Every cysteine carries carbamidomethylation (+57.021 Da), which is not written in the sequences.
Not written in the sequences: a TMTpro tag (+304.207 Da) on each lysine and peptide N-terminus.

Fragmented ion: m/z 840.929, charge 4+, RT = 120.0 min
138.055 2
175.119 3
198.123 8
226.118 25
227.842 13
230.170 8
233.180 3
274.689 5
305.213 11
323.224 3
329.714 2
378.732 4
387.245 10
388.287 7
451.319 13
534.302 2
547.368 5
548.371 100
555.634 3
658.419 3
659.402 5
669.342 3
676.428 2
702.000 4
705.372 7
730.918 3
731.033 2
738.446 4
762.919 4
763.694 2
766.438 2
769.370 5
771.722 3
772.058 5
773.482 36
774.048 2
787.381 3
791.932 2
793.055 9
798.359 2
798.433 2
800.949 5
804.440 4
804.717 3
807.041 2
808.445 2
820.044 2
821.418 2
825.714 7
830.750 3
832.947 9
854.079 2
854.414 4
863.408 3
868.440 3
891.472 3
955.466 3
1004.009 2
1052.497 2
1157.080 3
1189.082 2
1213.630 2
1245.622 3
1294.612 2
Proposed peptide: M(ox)TTDVSHKAS(ph)PEDGQEGLPQPK
Chance of being right: 0.99
Calculated mass: 3359.6890 Da | Matched intensity: 70% | Bonds covered: 12 of 21 | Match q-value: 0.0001 | Taxon: Homo sapiens | Precursor neutral mass: 3359.687 Da
Fragment annotation: y1 +K at 451.32 | y2 +P at 548.37 | y2^2 at 274.69 | y3 +Q at 676.43 | y4 +P at 773.48 | y4^2 at 387.25 | b4 at 769.37 | b5 +V at 868.44 | b6 +S at 955.47 | b8^2 +HK at 762.92 | b9^2 +A at 798.43 | b13^2 at 1052.50 | b13^3 at 702.00 | b15^3 +GQ at 763.69 | b17^3 +EG at 825.71 | b18^2 +L at 1294.61 | b18^3 at 863.41 | y3-H2O at 658.42 | y3-NH3 at 659.40 | y4-NH3^2 at 378.73 | b4-CH4SO at 705.37 | b5-CH4SO at 804.44 | b6-CH4SO at 891.47 | b10-H3PO4^2 at 832.95 | b17-H3PO4^2 at 1189.08 | b18-H3PO4^2 at 1245.62 | internal PQ-CO at 198.12 | internal PQ at 226.12 | intact tag at 305.21

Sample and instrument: This sample is of Homo sapiens origin. Sample conditions: method: TMTpro 18-plex, Orbitrap HCD MS2. Proteolysis was carried out with trypsin. Fragmentation used: HCD.